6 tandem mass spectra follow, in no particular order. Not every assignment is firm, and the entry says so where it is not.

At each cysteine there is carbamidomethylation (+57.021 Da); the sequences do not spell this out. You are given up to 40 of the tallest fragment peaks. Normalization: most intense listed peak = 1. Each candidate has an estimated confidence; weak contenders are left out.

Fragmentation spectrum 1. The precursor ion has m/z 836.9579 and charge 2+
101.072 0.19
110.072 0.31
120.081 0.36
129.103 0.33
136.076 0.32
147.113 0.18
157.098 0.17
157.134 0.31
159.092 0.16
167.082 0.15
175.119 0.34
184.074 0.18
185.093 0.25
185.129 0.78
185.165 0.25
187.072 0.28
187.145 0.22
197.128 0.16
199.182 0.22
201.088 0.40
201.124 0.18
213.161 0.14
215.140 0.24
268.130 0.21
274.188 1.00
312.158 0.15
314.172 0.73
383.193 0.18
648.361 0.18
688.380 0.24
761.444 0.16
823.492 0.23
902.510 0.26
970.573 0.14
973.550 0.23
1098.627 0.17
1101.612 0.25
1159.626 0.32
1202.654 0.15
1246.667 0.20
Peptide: IAEISPDSVLSTAIEK
Certainty: 0.90
Precursor error: +4.9 ppm
Share of listed intensity explained: 29%
Bond coverage: 7 of 15
Protein: Nucleoporin NUP188 (NCU00199, Q7RXM6)
Observed mass: 1671.901 Da
Residues whose order the peaks leave open: I1-A2, P6-V9, S11-E15
Explained peaks: y1-H2O+ = 129.103; y1+ = 147.113; a2+ = 157.134; b2+ = 185.129; b3+ = 314.172; y6+ = 648.361; y7+ = 761.444; y11+ = 1159.626; y12+ = 1246.667

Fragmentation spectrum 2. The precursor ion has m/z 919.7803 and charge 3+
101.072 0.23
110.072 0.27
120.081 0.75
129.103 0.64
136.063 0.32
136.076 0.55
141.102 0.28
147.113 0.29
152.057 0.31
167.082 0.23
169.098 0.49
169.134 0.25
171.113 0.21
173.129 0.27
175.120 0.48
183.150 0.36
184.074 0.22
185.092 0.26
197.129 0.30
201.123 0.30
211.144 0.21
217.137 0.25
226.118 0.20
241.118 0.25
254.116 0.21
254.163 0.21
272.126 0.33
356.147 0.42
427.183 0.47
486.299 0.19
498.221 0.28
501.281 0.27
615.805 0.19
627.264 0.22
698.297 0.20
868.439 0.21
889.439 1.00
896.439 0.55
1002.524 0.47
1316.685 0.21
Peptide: RGSHATSGAAPS(+79.97)PAISNILPVTSESNR
Certainty: 0.60
Other candidates: something else, probability 0.40
Observed mass: 2756.319 Da
Explained peaks: immonium H = 110.072; y1+ = 175.120; b14-H3PO4++ = 615.805; a10+ = 868.439; y8+ = 889.439; b10+ = 896.439; y9+ = 1002.524; y12+ = 1316.685

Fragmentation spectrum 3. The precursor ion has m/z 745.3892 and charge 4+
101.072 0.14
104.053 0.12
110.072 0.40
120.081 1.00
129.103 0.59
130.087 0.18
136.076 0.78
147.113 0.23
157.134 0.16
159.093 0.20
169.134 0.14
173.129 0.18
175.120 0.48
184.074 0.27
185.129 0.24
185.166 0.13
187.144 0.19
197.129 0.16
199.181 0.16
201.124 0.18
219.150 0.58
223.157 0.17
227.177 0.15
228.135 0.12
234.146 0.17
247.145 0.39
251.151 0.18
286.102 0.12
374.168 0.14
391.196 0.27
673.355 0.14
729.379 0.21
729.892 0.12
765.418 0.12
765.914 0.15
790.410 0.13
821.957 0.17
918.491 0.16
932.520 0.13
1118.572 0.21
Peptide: VFVDDKESMATILAIVQAEKEGQIESK
Certainty: 0.90
Precursor error: -1.4 ppm
Share of listed intensity explained: 46%
Bond coverage: 9 of 26
Protein: 60S ribosomal subunit assembly/export protein loc-1 (loc-1, Q9HEG2)
Observed mass: 2977.528 Da
Residues whose order the peaks leave open: V1-F2, V3-I12, V16-Q17, A18-E19, K20-E25
Explained peaks: immonium Q = 101.072; immonium M = 104.053; immonium F = 120.081; y1-H2O+ = 129.103; y1-NH3+ = 130.087; y1+ = 147.113; a2+ = 219.150; y2+ = 234.146; b2+ = 247.145; y12++ = 673.355; y13++ = 729.892; y14++ = 765.418; y14++ isotope = 765.914; y15++ = 821.957; y8+ = 918.491; y10+ = 1118.572

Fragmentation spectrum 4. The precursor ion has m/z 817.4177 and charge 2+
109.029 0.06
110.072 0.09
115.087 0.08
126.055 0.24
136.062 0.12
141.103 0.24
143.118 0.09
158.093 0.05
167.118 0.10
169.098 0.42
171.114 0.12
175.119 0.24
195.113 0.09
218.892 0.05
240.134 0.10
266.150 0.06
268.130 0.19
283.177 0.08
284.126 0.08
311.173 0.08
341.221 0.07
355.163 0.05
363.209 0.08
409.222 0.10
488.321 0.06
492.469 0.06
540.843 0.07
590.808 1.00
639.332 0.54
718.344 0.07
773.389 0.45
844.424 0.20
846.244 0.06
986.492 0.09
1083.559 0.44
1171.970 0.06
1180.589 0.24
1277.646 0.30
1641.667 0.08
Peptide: STPAPPPAAAPAQASGSR
Certainty: 0.90
Precursor error: -0.7 ppm
Share of listed intensity explained: 73%
Bond coverage: 7 of 17
Protein: HECT-type E3 ubiquitin transferase (NCU09866, V5IM79)
Observed mass: 1632.821 Da
Residues whose order the peaks leave open: S1-A4, P11-S17
Explained peaks: int(PA-CO) = 141.103; y1-NH3+ = 158.093; int(PP-CO) = 167.118; int(PA) = 169.098; y1+ = 175.119; int(PP) = 195.113; int(PAA) = 240.134; int(PAP) = 266.150; b3-H2O+ = 268.130; int(PAAA) = 311.173; y13++ = 590.808; y14++ = 639.332; y8+ = 773.389; y9+ = 844.424; y11+ = 986.492; y12+ = 1083.559; y13+ = 1180.589; y14+ = 1277.646

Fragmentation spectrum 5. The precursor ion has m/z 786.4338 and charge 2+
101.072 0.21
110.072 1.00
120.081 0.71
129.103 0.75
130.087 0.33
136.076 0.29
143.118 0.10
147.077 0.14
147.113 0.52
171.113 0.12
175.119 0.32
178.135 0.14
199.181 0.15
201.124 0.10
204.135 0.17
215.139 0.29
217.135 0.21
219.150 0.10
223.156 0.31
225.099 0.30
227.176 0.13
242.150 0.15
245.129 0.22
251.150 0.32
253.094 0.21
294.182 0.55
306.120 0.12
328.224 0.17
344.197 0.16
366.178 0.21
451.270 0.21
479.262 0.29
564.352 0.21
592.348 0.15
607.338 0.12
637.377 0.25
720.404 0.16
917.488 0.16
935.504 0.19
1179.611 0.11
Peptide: LLDHLQNTPFVFK
Certainty: 0.99
Precursor error: +1.5 ppm
Share of listed intensity explained: 79%
Bond coverage: 8 of 12
Protein: ATP-dependent RNA helicase has-1 (has-1, Q7S2N9)
Observed mass: 1570.853 Da
Residues whose order the peaks leave open: D3-H4, N7-T8, P9-F10
Explained peaks: immonium Q = 101.072; immonium H = 110.072; immonium F = 120.081; y1-H2O+ = 129.103; y1-NH3+ = 130.087; y1+ = 147.113; a2+ = 199.181; int(PF-CO) = 217.135; int(HL-CO) = 223.156; int(DH-CO) = 225.099; b2+ = 227.176; int(LQ) = 242.150; int(PF) = 245.129; int(HL) = 251.150; int(DH) = 253.094; y2+ = 294.182; int(PFV) = 344.197; int(LDH) = 366.178; a4+ = 451.270; b4+ = 479.262; a5+ = 564.352; b5+ = 592.348; y5+ = 637.377; b6+ = 720.404; b8-H2O+ = 917.488; b8+ = 935.504; b10+ = 1179.611

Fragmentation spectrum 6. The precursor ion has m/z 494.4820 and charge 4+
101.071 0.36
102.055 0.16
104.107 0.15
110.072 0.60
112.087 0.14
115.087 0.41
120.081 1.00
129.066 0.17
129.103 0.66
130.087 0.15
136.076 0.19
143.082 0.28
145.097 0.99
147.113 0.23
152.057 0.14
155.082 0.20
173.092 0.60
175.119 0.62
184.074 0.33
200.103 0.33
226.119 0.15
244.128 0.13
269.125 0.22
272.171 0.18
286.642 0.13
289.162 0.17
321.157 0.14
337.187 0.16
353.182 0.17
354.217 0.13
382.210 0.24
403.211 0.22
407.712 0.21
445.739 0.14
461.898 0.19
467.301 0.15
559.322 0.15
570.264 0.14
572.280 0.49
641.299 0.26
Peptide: TAAAGAAAAHDSLKS(+79.97)PGENR
Certainty: 0.85
Other candidates: something else, probability 0.15
Precursor error: +1.6 ppm
Share of listed intensity explained: 45%
Bond coverage: 5 of 19
Protein: Dim2-associated protein 1 (dap-1, V5IMT0)
Observed mass: 1973.899 Da
Residues whose order the peaks leave open: T1-A2, A4-S15, P16-E18
Explained peaks: immonium E = 102.055; immonium H = 110.072; immonium R-NH3 = 112.087; a2+ = 145.097; b2-H2O+ = 155.082; b2+ = 173.092; y1+ = 175.119; int(AAG) = 200.103; b3-H2O+ = 226.119; b3+ = 244.128; y5++ = 286.642; y2+ = 289.162; y6-H3PO4++ = 321.157; y5+ = 572.280; y6-H3PO4+ = 641.299

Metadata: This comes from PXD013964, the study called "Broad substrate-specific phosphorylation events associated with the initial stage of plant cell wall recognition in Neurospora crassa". Derived from Neurospora crassa. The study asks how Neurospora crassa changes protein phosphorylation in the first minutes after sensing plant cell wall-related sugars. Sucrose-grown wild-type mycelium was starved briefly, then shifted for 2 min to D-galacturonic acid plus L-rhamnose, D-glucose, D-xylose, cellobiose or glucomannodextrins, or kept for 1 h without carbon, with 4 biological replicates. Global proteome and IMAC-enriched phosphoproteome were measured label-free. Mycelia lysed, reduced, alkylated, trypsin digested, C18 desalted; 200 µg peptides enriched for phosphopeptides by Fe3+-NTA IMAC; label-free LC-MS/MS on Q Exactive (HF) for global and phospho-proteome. The proteins were cleaved with trypsin.